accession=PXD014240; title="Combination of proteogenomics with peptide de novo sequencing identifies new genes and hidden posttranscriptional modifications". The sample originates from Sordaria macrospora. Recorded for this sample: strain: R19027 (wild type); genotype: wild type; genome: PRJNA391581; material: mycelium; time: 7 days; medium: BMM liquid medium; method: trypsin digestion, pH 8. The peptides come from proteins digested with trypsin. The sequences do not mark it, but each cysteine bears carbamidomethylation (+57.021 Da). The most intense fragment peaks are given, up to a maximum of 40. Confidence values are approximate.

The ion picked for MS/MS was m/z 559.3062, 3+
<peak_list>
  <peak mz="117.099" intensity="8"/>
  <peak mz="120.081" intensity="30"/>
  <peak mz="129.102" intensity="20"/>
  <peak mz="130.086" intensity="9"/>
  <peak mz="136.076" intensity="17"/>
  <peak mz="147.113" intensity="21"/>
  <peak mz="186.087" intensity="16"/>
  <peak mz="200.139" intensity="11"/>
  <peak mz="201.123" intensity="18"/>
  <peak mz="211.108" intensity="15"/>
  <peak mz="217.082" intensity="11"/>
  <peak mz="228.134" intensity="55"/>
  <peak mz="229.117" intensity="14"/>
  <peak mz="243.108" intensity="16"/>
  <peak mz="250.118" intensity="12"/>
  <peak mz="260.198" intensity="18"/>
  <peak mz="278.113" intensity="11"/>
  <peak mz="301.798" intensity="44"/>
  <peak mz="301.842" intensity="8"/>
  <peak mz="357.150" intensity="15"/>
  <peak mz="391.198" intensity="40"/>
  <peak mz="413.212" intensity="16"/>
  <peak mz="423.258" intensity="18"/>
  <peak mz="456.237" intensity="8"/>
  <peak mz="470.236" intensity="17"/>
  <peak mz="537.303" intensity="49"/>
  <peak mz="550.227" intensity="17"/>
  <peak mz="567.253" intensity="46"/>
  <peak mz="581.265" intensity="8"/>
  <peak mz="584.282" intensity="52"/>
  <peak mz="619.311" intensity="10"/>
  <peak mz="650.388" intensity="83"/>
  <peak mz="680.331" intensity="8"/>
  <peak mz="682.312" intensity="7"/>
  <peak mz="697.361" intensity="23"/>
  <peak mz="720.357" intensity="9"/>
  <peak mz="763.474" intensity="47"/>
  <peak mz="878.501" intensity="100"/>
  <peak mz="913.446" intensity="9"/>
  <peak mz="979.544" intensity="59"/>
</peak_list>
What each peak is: y1 147.113, y2 260.198, y3 423.258, y4 537.303, y5 650.388, y6 763.474, y7 878.501, y8 979.544, b2 228.134, b4 413.212, b5 470.236, b6 584.282, b7 697.361, b9 913.446, y1-H2O 129.102, y1-NH3 130.086, b2-NH3 211.108, b6-NH3 567.253, b7-NH3 680.331, a2 200.139, NA internal 186.087, DI-CO internal 201.123, TD internal 217.082, DI internal 229.117, QN internal 243.108, NY-CO internal 250.118, NY internal 278.113, NAGN internal 357.150, INY internal 391.198, Y immonium 136.076
What it could be:
  VQNAGNITDIINYIK: high, 99%
Modifications: none
Chemical formula: C74H122N20O24
Source protein: Histidine--tRNA ligase, mitochondrial (SMACR_05873, A0A8S8ZJA7)
Observed mass: 1674.897 Da
Cleavage: one end was not made by the enzyme
Residues the ladder does not order: V1-Q2, N3-A4